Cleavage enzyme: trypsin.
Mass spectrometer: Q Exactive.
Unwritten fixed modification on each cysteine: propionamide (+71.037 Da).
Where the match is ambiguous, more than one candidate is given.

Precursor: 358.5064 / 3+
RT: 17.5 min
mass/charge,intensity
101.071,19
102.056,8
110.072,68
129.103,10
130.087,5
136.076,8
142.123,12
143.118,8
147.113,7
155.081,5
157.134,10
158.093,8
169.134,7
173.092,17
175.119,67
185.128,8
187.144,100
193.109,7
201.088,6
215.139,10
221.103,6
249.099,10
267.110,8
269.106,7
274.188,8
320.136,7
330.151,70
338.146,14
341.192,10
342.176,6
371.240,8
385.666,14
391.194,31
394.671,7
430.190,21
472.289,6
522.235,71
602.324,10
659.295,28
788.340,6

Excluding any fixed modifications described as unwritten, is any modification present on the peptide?
No, nothing to report.

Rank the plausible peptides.
TIAEHMTDR
Confidence in the match: confident
Other possibilities: none found

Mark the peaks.
- immonium E, 102.056
- immonium H, 110.072
- internal-IA-CO, 157.134
- y1-NH3, 158.093
- internal-AE-CO, 173.092
- y1, 175.119
- internal-IA, 185.128
- a2, 187.144
- internal-AE, 201.088
- b2, 215.139
- internal-EH-H2O, 249.099
- internal-EH, 267.110
- internal-HM, 269.106
- internal-AEH-H2O, 320.136
- y5²⁺, 330.151
- internal-AEH, 338.146
- y6-H2O²⁺, 385.666
- y3, 391.194
- y6²⁺, 394.671
- y7²⁺, 430.190
- y4, 522.235
- y5, 659.295
- y6, 788.340

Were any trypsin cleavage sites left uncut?
No missed sites.

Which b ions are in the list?
b2.

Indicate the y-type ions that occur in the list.
y1, y3, y4, y5, y6 and y7.

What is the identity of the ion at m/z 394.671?
mz=394.671; ion=y6²⁺; description=the last 6 residues (EHMTDR), charge 2+